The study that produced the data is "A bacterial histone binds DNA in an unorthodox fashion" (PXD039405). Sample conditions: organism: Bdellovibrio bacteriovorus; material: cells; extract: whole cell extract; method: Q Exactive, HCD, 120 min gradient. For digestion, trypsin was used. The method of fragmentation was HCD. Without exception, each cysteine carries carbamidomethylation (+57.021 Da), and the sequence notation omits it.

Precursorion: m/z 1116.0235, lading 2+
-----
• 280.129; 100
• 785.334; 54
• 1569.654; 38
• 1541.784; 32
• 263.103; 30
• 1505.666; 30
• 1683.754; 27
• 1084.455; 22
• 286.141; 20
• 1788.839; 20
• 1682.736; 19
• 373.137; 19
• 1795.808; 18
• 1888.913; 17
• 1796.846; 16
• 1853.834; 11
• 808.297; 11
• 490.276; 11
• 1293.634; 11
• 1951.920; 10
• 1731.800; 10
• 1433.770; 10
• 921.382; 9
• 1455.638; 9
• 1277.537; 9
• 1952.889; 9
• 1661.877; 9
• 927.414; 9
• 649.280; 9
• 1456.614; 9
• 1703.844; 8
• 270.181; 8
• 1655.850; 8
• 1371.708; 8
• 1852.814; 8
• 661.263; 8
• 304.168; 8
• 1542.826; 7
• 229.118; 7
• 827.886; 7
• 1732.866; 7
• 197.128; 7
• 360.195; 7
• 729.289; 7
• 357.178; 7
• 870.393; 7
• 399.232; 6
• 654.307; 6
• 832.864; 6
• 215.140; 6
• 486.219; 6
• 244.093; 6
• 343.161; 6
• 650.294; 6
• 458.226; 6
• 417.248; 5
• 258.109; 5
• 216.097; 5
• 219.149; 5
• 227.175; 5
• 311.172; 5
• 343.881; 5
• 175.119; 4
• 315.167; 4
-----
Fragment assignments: 280.129 -> y2, 229.118 -> b2, 286.141 -> b3, 357.178 -> b4, 486.219 -> b5, 649.280 -> b6, 1569.654 -> b13, 785.334 -> b13^2, 1682.736 -> b14, 1795.808 -> b15, 1852.814 -> b16, 1951.920 -> b17, 263.103 -> y2-NH3, 832.864 -> b14-H2O^2, 1788.839 -> b16-CH4SO, 458.226 -> a5, 227.175 -> IL internal, 244.093 -> DGA internal, 258.109 -> GAE internal, 270.181 -> LGV internal, 373.137 -> DGAE internal, 417.248 -> LGVF internal
Rank 1: LDGAEYLM[Oxidation]MREEDILGVFN [low, 60%]; alternatively LDGAEYLMM[Oxidation]REEDILGVFN [very low, 35%]
Protein: Co-chaperonin GroES (groES, A0A1Z3NDR4)